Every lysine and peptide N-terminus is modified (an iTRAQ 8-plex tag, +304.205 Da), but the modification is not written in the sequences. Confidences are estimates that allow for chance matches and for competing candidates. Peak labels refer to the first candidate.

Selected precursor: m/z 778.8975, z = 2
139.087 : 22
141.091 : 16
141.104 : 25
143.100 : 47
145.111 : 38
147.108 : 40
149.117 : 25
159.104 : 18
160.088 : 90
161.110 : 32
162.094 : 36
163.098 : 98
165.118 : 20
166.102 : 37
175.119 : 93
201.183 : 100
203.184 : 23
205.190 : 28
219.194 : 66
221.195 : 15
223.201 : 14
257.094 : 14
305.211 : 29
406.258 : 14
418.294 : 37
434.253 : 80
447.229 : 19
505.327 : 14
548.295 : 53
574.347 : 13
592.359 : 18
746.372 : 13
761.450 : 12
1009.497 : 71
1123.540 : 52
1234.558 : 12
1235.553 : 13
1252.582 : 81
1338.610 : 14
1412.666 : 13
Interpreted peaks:
175.119,y1
305.211,intact tag
406.258,a1
434.253,b1
548.295,b2
1009.497,y9
1123.540,y10
Assignment: ENPTSYTGVER, 90%
PTMs: only the fixed ones
Elemental formula: C59[13C]7H105N18[15N]O24
Backbone bonds with an ion: 3 of 10
Measured neutral mass: 1555.780 Da
Order not shown by the fragments: P3-E10

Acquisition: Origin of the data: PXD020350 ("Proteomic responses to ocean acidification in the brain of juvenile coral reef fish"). The material is from Acanthochromis polyacanthus. Sample conditions: material: whole brain; time: juvenile, 5 weeks old; extract: protein, tryptic peptides, SCX fractionated; mixed channels: control and elevated CO2 (short-term, long-term, inter-generational) for sensitive and tolerant parental phenotypes. Digestion enzyme: trypsin. The spectra were recorded on Q Exactive HF.